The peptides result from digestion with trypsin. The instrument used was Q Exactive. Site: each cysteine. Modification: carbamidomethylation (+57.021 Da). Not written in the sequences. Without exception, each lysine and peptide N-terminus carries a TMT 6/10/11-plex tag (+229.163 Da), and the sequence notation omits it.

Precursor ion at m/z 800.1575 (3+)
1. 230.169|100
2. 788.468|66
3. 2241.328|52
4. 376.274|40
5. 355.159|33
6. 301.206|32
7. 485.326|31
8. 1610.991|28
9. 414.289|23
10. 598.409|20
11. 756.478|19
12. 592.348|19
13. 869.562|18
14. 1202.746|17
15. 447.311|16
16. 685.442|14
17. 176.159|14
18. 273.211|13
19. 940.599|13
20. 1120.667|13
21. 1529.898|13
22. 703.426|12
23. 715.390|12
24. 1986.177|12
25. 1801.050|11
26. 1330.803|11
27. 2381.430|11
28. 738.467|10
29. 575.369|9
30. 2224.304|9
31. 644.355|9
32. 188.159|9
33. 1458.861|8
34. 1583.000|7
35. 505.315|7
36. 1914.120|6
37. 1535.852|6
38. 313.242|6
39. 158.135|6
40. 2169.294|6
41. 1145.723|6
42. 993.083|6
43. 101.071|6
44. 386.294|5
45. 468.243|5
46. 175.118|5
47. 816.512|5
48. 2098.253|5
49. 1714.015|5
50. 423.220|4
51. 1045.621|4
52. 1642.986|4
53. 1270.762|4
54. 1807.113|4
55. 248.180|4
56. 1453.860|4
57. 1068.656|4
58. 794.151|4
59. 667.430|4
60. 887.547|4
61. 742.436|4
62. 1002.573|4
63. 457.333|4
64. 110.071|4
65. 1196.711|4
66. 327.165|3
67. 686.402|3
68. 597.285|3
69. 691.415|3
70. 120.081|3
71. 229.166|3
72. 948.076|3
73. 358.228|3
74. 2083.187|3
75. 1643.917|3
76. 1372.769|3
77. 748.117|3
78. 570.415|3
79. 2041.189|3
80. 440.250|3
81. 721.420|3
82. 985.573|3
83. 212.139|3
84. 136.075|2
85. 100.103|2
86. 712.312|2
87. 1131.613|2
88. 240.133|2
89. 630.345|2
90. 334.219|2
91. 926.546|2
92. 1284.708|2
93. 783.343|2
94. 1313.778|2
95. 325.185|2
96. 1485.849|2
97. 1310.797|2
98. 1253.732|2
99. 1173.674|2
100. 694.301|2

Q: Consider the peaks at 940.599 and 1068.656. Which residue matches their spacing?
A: The interval measures 128.057 and matches glutamine (Q), residue mass 128.059.

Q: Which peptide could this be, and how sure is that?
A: ALALSALAQQGKPVSEK (confidence 0.99)

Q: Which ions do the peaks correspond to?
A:
immonium Q: 101.071
whole tag: 230.169
a1: 273.211
b1: 301.206
y1: 376.274
a2: 386.294
b2: 414.289
a3: 457.333
b3: 485.326
y2: 505.315
a4: 570.415
y3: 592.348
b4: 598.409
b5-H2O: 667.430
b5: 685.442
y4: 691.415
y9-NH3 2+: 721.420
b6-H2O: 738.467
b6: 756.478
y5: 788.468
prec-H2O 3+: 794.151
b7: 869.562
b8: 940.599
y15 2+: 993.083
b9: 1068.656
y6: 1145.723
b10: 1196.711
y7: 1202.746
b11: 1253.732
y8-NH3: 1313.778
y8: 1330.803
y9: 1458.861
y10: 1529.898
a12: 1583.000
b12: 1610.991
y11: 1642.986
y12: 1714.015
y13: 1801.050
b14: 1807.113
y14: 1914.120
y16: 2098.253